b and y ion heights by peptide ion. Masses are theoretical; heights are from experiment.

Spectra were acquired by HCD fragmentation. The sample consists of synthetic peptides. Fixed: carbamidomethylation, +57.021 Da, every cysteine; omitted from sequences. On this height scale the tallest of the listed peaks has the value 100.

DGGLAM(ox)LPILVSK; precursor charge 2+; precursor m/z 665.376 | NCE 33
147.113 : 12.2% "y1"; 173.056 : 11.3% "b2"; 230.077 : 82.8% "b3"; 234.145 : 73.9% "y2";
333.213 : 30.4% "y3"; 343.161 : 17.7% "b4"; 414.198 : 15.6% "b5"; 446.297 : 27.9% "y4";
458.780 : 2.6% "y8 2+"; 494.299 : 3.8% "y9 2+"; 550.841 : 0.8% "y10 2+"; 559.381 : 3.6% "y5";
561.234 : 12.3% "b6"; 607.862 : 2.2% "y12 2+"; 656.434 : 100.0% "y6"; 674.318 : 12.0% "b7";
769.518 : 48.0% "y7"; 771.371 : 2.7% "b8"; 884.455 : 4.2% "b9"; 916.554 : 43.1% "y8";
987.591 : 68.3% "y9"; 997.539 : 5.0% "b10"; 1096.607 : 2.6% "b11"; 1100.675 : 2.3% "y10";
1214.718 : 1.3% "y12"

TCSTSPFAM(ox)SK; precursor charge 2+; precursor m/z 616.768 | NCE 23
147.113 : 6.3% "y1"; 234.145 : 6.5% "y2"; 262.086 : 80.6% "b2"; 349.118 : 16.1% "b3";
381.180 : 12.5% "y3"; 450.165 : 6.0% "b4"; 452.217 : 6.8% "y4"; 566.244 : 17.7% "y10 2+";
696.339 : 69.3% "y6"; 783.371 : 31.8% "y7"; 884.418 : 29.4% "y8"; 971.450 : 100.0% "y9"

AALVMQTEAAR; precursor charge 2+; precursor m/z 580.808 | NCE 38
143.081 : 15.1% "b2"; 175.119 : 15.6% "y1"; 246.156 : 3.8% "y2"; 256.166 : 49.4% "b3";
317.193 : 13.6% "y3"; 355.234 : 5.4% "b4"; 446.236 : 5.9% "y4"; 547.283 : 23.1% "y5";
675.342 : 34.1% "y6"; 806.383 : 100.0% "y7"; 905.451 : 42.8% "y8"; 1018.535 : 9.1% "y9"

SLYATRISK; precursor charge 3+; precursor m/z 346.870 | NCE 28
147.113 : 90.2% "y1"; 201.123 : 24.1% "b2"; 234.145 : 34.7% "y2"; 302.692 : 7.0% "y5 2+";
338.211 : 29.6% "y6 2+"; 347.229 : 47.0% "y3"; 419.743 : 81.0% "y7 2+"; 476.285 : 17.7% "y8 2+";
503.330 : 7.4% "y4"; 604.378 : 83.7% "y5"; 675.415 : 100.0% "y6"; 692.373 : 8.1% "b6";
838.478 : 8.3% "y7"

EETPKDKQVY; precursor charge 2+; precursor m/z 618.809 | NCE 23
182.081 : 11.4% "y1"; 259.092 : 31.1% "b2"; 281.150 : 42.1% "y2"; 360.140 : 27.9% "b3";
390.716 : 2.0% "y6 2+"; 409.208 : 7.0% "y3"; 439.243 : 15.4% "y7 2+"; 478.738 : 12.2% "b8 2+";
489.766 : 68.2% "y8 2+"; 528.272 : 100.0% "b9 2+"; 554.288 : 25.3% "y9 2+"; 652.330 : 6.6% "y5";
700.315 : 6.5% "b6"; 780.425 : 3.3% "y6"; 828.410 : 22.2% "b7"; 877.478 : 61.0% "y7";
956.468 : 30.6% "b8"; 978.525 : 13.8% "y8"; 1055.537 : 2.2% "b9"

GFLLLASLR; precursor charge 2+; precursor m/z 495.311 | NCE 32
175.119 : 20.6% "y1"; 205.097 : 34.7% "b2"; 288.203 : 6.0% "y2"; 318.181 : 52.9% "b3";
375.235 : 16.2% "y3"; 431.265 : 7.0% "b4"; 446.272 : 63.9% "y4"; 559.356 : 100.0% "y5";
672.440 : 72.1% "y6"; 785.524 : 22.8% "y7"

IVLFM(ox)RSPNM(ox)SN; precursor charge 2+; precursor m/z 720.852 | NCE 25
133.061 : 1.6% "y1"; 213.160 : 100.0% "b2"; 220.093 : 4.9% "y2"; 326.244 : 37.5% "b3";
367.128 : 11.2% "y3"; 473.312 : 6.7% "b4"; 480.770 : 0.4% "b8 2+"; 481.171 : 3.8% "y4";
484.700 : 1.7% "y8 2+"; 537.792 : 7.3% "b9 2+"; 558.234 : 18.2% "y9 2+"; 578.224 : 36.8% "y5";
611.310 : 34.3% "b10 2+"; 614.776 : 77.1% "y10 2+"; 620.348 : 5.9% "b5"; 654.826 : 11.8% "b11 2+";
664.310 : 12.3% "y11 2+"; 665.256 : 12.0% "y6"; 776.449 : 14.0% "b6"; 821.357 : 18.9% "y7";
863.481 : 35.8% "b7"; 960.534 : 0.8% "b8"; 968.392 : 27.9% "y8"; 1074.576 : 11.1% "b9";
1115.461 : 49.0% "y9"; 1221.612 : 3.1% "b10"; 1228.545 : 45.5% "y10"; 1327.613 : 2.2% "y11"